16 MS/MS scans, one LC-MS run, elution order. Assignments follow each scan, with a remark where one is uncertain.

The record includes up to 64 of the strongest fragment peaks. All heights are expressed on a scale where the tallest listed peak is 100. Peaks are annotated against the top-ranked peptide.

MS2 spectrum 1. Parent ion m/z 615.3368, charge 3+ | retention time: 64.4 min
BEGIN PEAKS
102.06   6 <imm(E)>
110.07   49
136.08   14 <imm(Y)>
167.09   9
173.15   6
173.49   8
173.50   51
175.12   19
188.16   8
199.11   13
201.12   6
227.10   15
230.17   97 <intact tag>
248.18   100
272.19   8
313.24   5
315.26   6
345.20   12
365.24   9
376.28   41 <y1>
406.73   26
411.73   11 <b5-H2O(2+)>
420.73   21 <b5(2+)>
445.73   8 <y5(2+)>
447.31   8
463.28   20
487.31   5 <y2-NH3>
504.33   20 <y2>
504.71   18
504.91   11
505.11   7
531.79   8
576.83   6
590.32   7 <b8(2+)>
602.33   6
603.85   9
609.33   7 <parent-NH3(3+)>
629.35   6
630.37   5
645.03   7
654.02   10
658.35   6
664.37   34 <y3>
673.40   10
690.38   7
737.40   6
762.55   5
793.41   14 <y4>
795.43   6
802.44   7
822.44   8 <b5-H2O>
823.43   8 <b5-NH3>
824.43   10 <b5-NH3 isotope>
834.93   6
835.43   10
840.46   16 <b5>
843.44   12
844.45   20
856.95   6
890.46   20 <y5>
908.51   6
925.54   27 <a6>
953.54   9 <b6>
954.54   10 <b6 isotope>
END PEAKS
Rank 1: (tmt)-FRGYSIPEC(cam)QK(tmt) isolated at M+1
Probability: 0.99

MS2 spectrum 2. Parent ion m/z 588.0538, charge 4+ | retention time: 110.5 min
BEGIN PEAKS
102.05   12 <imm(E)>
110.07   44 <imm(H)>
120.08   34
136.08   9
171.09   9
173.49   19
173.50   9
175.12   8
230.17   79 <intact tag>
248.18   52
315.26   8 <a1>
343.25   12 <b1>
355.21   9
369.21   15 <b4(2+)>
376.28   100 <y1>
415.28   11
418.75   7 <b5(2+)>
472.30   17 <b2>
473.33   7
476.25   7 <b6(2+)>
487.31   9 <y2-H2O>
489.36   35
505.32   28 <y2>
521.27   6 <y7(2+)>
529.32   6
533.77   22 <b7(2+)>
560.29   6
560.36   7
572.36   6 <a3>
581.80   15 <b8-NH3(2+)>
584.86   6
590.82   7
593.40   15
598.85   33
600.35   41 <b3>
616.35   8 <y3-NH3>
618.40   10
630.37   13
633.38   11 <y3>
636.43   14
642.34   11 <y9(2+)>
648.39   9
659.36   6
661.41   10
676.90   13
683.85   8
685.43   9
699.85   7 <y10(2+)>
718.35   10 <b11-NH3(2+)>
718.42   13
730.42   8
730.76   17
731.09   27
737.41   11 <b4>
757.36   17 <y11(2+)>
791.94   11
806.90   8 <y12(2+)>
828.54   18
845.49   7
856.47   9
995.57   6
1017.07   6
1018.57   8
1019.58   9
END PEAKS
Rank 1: (tmt)-LEQHVDDLEGSLEQEK(tmt), carrying a sodium ion in place of a proton (+21.982 Da) at an undetermined site
Probability: 0.90

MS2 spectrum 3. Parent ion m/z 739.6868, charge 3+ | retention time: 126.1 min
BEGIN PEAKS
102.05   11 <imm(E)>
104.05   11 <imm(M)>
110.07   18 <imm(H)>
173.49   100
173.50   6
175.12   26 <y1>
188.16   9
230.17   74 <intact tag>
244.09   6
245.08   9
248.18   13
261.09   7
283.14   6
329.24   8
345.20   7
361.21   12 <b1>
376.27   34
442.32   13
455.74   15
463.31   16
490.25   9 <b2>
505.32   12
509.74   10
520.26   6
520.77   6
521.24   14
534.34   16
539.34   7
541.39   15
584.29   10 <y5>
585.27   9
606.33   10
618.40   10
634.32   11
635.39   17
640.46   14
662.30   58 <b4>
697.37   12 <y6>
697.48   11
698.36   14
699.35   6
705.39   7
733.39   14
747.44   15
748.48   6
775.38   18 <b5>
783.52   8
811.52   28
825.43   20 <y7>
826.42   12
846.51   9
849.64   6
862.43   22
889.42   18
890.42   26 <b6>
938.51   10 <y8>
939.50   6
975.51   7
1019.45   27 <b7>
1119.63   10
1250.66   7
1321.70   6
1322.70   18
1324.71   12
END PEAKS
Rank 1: (tmt)-MEGDLN(deam)EMEIQLSHANR
Probability: 0.70
Runners-up: (tmt)-MEGDLNEMEIQLSHAN(deam)R (prob. 0.10); (tmt)-MEGDLNEMEIQ(deam)LSHANR (prob. 0.05)

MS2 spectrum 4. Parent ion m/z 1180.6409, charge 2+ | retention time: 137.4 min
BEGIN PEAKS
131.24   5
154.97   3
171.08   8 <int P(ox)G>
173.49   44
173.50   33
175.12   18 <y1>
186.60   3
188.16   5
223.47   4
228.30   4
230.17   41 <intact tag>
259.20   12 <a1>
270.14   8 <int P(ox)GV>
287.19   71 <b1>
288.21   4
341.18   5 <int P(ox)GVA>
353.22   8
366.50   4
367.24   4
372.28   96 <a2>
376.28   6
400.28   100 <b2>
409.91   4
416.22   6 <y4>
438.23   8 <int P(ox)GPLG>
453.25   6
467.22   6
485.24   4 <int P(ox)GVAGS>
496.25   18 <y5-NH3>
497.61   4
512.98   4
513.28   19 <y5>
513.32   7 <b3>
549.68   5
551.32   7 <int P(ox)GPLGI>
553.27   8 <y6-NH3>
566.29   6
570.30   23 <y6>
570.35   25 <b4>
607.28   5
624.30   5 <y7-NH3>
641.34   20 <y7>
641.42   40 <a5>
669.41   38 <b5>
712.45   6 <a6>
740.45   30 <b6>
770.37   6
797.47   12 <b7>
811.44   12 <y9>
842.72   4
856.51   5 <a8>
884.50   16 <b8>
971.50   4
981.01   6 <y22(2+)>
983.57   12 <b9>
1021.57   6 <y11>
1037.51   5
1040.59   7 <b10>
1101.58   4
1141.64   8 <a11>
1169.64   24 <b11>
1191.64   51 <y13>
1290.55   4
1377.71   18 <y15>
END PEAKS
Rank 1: (tmt)-GLP(ox)GVAGSVGEP(ox)GPLGIAGPP(ox)GAR
Probability: 0.75

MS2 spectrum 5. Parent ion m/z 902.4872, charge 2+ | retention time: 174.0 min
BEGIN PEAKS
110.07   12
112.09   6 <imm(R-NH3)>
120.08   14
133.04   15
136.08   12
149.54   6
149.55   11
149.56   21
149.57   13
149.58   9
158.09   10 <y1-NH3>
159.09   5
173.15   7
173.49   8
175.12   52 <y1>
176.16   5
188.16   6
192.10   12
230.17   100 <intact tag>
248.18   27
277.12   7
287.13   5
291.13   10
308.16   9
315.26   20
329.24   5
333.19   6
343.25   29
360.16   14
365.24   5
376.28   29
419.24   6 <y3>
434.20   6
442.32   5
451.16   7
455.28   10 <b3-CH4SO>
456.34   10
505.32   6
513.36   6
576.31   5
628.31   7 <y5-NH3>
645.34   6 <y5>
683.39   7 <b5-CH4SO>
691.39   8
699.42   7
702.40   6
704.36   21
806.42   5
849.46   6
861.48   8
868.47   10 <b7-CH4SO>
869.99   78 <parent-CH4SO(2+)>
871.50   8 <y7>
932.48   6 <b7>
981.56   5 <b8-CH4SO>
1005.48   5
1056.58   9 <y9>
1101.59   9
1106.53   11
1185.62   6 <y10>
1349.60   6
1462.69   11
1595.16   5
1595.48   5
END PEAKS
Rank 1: (tmt)-M(ox)AAVEANLLPEMLR isolated at M+1
Probability: 0.80

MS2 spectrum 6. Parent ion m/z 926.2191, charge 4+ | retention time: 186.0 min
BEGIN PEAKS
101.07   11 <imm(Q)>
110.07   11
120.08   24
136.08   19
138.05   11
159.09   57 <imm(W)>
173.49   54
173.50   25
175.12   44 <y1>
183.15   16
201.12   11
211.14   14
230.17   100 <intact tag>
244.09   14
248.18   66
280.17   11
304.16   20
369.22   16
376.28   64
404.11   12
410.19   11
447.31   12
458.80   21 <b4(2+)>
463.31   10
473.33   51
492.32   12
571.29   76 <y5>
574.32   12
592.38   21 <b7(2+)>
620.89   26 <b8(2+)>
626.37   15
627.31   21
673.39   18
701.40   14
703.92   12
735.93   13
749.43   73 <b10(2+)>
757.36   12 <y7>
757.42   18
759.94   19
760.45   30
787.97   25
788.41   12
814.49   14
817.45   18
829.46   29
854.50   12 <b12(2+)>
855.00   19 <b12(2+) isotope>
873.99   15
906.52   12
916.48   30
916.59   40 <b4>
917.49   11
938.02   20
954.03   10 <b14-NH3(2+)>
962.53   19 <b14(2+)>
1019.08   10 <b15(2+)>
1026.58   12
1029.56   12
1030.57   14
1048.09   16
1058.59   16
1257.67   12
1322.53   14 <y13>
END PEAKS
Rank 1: (tmt)-K(tmt)TLDPGLGPC(cam)PLSELGWVSGSSSC(cam)GEPGNQR isolated at M+1
Probability: 0.90

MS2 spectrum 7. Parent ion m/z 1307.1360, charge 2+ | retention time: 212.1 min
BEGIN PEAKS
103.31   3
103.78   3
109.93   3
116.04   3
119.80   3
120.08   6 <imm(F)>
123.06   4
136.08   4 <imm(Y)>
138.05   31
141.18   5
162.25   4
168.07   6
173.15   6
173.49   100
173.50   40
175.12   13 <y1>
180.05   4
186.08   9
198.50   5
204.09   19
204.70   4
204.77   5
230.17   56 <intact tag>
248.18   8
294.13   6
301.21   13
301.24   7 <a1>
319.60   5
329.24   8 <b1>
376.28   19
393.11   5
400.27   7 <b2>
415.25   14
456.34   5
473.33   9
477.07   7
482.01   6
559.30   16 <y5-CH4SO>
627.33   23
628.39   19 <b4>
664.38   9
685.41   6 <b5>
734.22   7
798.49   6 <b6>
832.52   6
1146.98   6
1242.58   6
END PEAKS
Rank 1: (tmt)-VALDGIQC(cam)LGGN(deam)GYINDFPM(ox)GR
Probability: 0.50
Runners-up: (tmt)-VALDGIQC(cam)LGGNGYIN(deam)DFPM(ox)GR (prob. 0.15); (tmt)-VALDGIQ(deam)C(cam)LGGNGYINDFPM(ox)GR (prob. 0.05); (tmt)-VALDGIQC(cam)LGGNGYINDFPM(ox)GR isolated at M+1 (prob. 0.05)

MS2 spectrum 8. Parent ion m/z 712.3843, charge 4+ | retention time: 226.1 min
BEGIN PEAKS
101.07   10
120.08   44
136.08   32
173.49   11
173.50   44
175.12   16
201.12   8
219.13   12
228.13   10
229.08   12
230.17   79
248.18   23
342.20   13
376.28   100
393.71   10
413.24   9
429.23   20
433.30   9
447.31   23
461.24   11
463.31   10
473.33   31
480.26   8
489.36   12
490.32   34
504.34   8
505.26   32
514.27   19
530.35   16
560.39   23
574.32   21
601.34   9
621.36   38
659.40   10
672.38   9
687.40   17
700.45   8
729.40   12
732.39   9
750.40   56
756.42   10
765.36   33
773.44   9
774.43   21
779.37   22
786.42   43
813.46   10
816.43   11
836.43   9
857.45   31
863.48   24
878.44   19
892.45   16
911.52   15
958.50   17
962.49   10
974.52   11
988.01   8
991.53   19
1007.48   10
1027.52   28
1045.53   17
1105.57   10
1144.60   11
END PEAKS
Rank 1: not identified

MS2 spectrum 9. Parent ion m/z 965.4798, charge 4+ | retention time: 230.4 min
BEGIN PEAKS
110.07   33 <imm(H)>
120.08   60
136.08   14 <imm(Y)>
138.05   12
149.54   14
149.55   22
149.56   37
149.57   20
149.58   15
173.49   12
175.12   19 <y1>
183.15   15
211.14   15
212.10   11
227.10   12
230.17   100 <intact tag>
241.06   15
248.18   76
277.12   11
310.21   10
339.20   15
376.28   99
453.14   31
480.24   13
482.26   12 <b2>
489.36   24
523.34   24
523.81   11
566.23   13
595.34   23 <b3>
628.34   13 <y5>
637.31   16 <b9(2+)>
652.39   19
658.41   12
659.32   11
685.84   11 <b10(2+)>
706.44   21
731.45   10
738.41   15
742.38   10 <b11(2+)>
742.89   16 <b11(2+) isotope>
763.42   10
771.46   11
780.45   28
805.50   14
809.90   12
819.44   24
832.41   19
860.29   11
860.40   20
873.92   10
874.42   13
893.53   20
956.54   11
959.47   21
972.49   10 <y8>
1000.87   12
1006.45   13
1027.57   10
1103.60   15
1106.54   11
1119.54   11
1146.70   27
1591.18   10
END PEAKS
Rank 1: (tmt)-DHLPPPEEEPLVLMC(cam)GPPPM(ox)IQYAC(cam)LPNLER isolated at M+1
Probability: 0.50
Runners-up: (tmt)-DHLPPPEEEPLVLM(ox)C(cam)GPPPMIQYAC(cam)LPNLER isolated at M+1 (prob. 0.20); (tmt)-DHLPPPEEEPLVLMC(cam)GPPP(ox)MIQYAC(cam)LPNLER isolated at M+1 (prob. 0.05)

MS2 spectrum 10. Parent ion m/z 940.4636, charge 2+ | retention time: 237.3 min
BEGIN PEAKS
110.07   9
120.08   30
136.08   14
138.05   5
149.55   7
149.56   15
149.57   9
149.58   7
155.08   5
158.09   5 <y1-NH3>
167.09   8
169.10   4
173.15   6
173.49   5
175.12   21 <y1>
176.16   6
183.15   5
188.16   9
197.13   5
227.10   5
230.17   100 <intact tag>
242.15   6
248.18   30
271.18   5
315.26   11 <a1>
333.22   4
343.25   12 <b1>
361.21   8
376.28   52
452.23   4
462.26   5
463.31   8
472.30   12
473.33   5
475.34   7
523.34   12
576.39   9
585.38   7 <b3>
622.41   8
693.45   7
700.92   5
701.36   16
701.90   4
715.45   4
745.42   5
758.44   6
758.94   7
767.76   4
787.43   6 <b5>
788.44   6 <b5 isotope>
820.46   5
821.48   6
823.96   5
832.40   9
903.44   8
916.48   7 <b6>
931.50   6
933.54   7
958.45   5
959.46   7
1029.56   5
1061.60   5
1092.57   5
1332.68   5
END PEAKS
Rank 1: (tmt)-LLEDSEESSEEAVGR isolated at M+1
Probability: 0.60

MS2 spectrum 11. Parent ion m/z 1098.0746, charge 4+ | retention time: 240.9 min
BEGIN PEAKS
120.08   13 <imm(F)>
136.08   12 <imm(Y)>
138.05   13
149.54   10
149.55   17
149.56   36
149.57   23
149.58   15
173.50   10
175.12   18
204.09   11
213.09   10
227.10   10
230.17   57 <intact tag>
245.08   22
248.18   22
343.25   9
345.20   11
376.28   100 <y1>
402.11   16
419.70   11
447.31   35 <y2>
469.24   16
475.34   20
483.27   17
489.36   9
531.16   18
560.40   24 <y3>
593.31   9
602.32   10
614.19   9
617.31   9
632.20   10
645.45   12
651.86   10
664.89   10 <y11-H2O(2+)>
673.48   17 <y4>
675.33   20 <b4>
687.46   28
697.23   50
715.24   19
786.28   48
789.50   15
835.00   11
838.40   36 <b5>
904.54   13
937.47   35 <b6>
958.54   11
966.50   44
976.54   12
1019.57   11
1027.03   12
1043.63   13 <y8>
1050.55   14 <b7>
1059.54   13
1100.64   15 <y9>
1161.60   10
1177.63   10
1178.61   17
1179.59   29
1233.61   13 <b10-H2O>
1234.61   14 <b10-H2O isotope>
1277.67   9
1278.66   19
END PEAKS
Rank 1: (tmt)-EC(cam)GVYVIGGSIPEEDAGK(tmt)LYNTC(cam)AVFGPDGTLLAK(tmt) isolated at M+1
Probability: 0.85

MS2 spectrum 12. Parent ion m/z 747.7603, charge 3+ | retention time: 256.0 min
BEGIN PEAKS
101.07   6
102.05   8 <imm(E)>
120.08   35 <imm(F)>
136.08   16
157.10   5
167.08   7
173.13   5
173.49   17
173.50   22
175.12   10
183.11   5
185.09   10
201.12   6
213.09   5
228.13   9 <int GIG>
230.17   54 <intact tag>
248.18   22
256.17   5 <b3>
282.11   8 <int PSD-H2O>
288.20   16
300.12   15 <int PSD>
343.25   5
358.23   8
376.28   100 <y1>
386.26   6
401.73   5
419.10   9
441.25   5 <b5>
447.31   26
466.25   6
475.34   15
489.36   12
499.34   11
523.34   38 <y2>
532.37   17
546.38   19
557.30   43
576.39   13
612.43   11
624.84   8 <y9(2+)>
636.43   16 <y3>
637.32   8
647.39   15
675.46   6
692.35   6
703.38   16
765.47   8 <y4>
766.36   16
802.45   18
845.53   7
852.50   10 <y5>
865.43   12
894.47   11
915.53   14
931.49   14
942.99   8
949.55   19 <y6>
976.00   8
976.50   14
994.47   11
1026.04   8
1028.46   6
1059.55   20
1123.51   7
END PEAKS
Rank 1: IAAANLVGIGLPSDPSELFK(tmt)
Probability: 0.90

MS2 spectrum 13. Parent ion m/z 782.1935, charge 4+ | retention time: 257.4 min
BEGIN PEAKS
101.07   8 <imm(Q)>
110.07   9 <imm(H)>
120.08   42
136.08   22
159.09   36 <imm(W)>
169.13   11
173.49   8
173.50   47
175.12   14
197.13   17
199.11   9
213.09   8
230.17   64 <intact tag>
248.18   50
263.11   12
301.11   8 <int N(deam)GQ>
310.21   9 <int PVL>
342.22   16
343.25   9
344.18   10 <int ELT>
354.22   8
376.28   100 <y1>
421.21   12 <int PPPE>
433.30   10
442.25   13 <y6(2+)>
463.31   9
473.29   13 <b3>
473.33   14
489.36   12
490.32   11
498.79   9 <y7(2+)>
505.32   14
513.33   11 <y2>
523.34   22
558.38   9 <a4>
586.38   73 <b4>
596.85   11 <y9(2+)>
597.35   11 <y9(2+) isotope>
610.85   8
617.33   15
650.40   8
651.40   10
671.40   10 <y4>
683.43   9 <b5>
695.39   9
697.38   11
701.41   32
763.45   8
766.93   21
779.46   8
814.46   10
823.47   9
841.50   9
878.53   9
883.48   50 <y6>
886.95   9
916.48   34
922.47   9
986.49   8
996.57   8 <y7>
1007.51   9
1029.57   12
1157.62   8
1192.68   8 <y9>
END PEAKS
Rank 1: (tmt)-VSGLPPPELTWLLN(deam)GQPVLPDASHK(tmt) isolated at M+1
Probability: 0.65
Runners-up: (tmt)-VSGLPPPELTWLLNGQPVLPDASHK(tmt) isolated at M+2 (prob. 0.20)

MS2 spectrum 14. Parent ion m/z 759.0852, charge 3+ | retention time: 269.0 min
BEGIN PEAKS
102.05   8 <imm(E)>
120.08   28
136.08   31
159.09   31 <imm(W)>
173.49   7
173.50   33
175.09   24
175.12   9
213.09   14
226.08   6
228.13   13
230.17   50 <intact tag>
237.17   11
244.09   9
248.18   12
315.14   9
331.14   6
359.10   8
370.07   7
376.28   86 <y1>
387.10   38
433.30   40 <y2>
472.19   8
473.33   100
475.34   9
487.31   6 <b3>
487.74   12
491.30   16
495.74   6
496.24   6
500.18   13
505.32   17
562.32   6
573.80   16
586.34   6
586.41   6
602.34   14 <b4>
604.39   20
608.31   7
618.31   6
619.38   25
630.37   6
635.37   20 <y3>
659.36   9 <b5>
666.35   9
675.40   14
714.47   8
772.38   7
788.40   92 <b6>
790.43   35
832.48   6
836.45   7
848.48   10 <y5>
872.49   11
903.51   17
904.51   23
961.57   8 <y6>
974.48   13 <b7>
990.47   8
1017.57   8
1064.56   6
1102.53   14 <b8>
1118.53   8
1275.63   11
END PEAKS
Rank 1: (tmt)-GLSDGEWQLVLNVW(ox)GK(tmt)
Probability: 0.70

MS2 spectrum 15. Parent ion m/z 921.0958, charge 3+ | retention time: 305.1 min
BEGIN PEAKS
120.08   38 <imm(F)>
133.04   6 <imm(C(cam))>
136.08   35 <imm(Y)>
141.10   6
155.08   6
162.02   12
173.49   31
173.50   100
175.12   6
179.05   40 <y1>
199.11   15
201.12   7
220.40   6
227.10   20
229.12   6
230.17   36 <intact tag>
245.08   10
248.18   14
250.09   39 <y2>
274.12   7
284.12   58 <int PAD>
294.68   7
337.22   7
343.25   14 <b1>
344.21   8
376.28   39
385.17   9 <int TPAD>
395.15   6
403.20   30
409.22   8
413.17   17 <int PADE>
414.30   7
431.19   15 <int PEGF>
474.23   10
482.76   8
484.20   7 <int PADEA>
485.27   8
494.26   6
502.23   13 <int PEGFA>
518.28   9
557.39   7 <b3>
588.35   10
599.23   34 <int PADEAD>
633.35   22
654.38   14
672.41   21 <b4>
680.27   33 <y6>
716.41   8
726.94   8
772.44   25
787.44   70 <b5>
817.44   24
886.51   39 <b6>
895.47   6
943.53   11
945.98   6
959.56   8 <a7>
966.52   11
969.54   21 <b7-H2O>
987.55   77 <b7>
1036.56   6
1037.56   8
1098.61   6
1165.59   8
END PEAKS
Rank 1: (tmt)-LTIDDVTPADEADYSFVPEGFAC(cam)
Probability: 0.90

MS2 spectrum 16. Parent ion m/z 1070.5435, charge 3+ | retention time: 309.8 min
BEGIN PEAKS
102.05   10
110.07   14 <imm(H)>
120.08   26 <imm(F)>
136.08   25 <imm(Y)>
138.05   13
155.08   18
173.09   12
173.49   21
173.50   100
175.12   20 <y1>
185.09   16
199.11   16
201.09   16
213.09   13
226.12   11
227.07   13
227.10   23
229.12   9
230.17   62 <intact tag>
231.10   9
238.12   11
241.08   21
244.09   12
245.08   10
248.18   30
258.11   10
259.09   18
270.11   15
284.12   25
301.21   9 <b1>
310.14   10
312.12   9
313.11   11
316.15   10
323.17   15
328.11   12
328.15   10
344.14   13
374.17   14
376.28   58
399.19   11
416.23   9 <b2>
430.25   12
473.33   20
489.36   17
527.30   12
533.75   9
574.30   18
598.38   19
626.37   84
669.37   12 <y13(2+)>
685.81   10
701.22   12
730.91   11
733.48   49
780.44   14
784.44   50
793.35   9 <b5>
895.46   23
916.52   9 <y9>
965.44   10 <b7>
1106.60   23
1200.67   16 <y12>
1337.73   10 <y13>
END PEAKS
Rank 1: (tmt)-ADFDDTATYSAVATNVHGQVSTNAAVVVR isolated at M+1
Probability: 0.90

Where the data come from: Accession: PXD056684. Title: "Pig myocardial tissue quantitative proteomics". Taxon: Sus scrofa domesticus. Recorded for this sample: strain: Large White; material: myocardial tissue. The protease here was trypsin. Measured on Orbitrap Fusion (HCD).